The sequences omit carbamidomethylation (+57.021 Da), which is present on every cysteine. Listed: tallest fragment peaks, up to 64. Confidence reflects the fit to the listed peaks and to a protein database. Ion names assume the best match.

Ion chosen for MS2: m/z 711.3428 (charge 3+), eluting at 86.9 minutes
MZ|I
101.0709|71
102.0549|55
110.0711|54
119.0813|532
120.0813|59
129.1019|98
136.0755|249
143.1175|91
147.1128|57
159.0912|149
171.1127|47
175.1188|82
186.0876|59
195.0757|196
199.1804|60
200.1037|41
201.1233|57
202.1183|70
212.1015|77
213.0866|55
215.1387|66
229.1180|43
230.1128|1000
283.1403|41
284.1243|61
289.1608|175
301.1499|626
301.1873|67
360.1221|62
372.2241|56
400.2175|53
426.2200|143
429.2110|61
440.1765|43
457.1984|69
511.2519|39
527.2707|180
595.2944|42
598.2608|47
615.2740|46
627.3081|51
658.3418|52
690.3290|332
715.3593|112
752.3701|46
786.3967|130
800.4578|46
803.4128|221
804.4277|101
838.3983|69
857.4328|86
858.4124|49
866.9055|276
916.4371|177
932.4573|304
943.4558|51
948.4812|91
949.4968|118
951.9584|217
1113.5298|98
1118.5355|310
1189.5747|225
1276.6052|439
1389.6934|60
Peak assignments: 230.1128 = b(2), 301.1499 = b(3), 1276.6052 = y(11), 690.3290 = y(6), 1118.5355 = y(9), 932.4573 = y(8), 866.9055 = y(16)(2+), 136.0755 = imm. Y, 1189.5747 = y(10), 803.4128 = y(7), 951.9584 = y(18)(2+), 527.2707 = y(5), 916.4371 = y(17)(2+), 289.1608 = y(3), 159.0912 = imm. W, 426.2200 = y(4), 786.3967 = y(7)-NH3, 143.1175 = int. AV-CO, 175.1188 = y(1), 212.1015 = b(2)-H2O, 101.0709 = imm. Q, 202.1183 = a(2), 838.3983 = y(15)(2+), 284.1243 = b(3)-NH3, 429.2110 = int. WEI, 1389.6934 = y(12), 201.1233 = int. LS, 372.2241 = a(4), 102.0549 = imm. E, 213.0866 = b(2)-NH3, 110.0711 = imm. H, 400.2175 = b(4), 943.4558 = b(10), 171.1127 = int. AV, 752.3701 = y(13)(2+), 595.2944 = y(10)(2+), 200.1037 = int. QA, 283.1403 = b(3)-H2O
Match: TQAVGGDNLSAWEIYTHGGR
Estimated confidence: 0.99
Monoisotopic mass: 2131.0083 Da
Precursor mass error: -0.8 ppm
Intensity explained: 73%
Bond coverage: 16 of 19
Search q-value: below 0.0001

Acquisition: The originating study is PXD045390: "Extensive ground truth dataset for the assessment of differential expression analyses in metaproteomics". Peptides were generated by digestion with trypsin. MS/MS on Orbitrap Exploris 480, fragmentation by HCD.